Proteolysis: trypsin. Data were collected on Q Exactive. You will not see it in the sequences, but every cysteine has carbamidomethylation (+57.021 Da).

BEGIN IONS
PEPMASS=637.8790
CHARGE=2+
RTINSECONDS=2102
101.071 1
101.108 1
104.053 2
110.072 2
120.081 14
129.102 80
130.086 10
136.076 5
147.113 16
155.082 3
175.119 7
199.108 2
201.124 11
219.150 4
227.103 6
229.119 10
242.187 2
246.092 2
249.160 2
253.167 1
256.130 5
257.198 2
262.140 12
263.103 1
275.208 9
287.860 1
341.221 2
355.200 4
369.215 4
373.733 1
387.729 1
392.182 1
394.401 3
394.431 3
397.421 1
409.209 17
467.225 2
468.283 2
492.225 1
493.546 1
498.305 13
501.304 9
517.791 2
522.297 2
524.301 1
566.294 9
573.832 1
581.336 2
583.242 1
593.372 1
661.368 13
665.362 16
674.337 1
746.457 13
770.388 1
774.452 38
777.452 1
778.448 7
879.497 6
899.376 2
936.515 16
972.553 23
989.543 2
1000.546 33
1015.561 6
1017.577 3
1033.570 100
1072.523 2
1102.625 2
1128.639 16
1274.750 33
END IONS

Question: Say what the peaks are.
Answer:
101.108: K immonium
129.102: y1-H2O
130.086: y1-NH3
136.076: Y immonium
147.113: y1
253.167: b2-NH3
257.198: y2-H2O
275.208: y2
355.200: internal PEK
387.729: b6 2+
392.182: internal LDY
468.283: internal LPEK
498.305: b4
501.304: y4
581.336: y9 2+
661.368: b5
746.457: a6
774.452: b6
777.452: y6
972.553: a8
1000.546: b8
1128.639: b9
1274.750: precursor

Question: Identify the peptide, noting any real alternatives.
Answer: IRLDYLPEKK
ID confidence: 99%

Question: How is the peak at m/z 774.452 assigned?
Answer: The m/z 774.452 peak is b6, meaning the first 6 residues (IRLDYL), charge 1+.

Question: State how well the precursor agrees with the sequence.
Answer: Computed m/z 637.8770, giving +3.2 ppm error.

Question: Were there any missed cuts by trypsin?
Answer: The chain stayed uncut after R2 and K9, which makes 2.

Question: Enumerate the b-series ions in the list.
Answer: b4, b5, b6, b8 and b9.